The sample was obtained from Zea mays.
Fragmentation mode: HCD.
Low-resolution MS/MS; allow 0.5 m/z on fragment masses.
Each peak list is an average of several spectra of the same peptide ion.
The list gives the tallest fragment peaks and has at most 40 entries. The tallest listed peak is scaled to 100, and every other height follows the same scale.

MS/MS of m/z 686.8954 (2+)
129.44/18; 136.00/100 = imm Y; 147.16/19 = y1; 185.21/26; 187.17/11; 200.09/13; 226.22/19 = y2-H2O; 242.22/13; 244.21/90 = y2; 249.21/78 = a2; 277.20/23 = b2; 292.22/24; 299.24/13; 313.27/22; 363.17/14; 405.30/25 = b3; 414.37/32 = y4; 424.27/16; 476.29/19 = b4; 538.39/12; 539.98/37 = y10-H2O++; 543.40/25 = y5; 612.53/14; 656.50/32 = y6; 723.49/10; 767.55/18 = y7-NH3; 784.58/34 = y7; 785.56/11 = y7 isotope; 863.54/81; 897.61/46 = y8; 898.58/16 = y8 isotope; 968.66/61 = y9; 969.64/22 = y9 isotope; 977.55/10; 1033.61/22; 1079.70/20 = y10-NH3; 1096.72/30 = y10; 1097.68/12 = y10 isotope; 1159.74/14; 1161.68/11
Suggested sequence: LYQALQLEGLPK - 99%
Monoisotopic mass: 1371.7762 Da | Share of listed intensity explained: 69% | Bond coverage: 9 of 11